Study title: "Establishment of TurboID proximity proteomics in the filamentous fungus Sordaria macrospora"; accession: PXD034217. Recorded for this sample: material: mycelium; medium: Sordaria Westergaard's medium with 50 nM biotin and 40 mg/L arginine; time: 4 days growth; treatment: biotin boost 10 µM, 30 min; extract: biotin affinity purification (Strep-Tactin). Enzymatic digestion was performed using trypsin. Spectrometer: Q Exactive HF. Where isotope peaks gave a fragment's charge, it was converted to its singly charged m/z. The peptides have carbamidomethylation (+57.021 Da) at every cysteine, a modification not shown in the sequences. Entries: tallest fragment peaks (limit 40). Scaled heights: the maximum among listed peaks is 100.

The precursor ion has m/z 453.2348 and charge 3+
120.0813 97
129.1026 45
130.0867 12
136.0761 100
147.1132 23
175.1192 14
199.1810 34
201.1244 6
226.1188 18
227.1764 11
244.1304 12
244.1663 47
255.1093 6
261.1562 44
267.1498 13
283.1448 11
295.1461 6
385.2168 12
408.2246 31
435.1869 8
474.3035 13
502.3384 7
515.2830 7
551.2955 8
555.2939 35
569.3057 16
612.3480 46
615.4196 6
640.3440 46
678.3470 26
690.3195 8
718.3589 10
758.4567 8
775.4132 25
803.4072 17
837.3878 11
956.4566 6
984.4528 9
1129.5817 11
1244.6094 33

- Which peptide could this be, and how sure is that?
  LDRPSAYFFNK (confidence 99%)

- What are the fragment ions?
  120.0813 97 F immonium
129.1026 45 y(1)-H2O
130.0867 12 y(1)-NH3
136.0761 100 Y immonium
147.1132 23 y(1)
175.1192 14 ?
199.1810 34 ?
201.1244 6 a(2)
226.1188 18 ?
227.1764 11 ?
244.1304 12 y(2)-NH3
244.1663 47 ?
255.1093 6 ?
261.1562 44 y(2)
267.1498 13 int. FF-CO
283.1448 11 ?
295.1461 6 int. FF
385.2168 12 b(3)
408.2246 31 y(3)
435.1869 8 ?
474.3035 13 ?
502.3384 7 ?
515.2830 7 ?
551.2955 8 b(5)-H2O
555.2939 35 y(4)
569.3057 16 b(5)
612.3480 46 a(6)
615.4196 6 ?
640.3440 46 b(6)
678.3470 26 ?
690.3195 8 ?
718.3589 10 y(5)
758.4567 8 ?
775.4132 25 a(7)
803.4072 17 b(7)
837.3878 11 ?
956.4566 6 y(8)-NH3
984.4528 9 ?
1129.5817 11 y(9)
1244.6094 33 y(10)

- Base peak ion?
  m/z 136.0761 corresponds to Y immonium, i.e. the immonium ion of tyrosine.

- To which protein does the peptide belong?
  Nuclear cap-binding protein subunit 2 (SMACR_05283, A0A8S8ZN74), residues 13 to 23.

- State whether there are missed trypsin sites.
  Count: 0.

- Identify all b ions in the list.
  b3, b5, b6 and b7.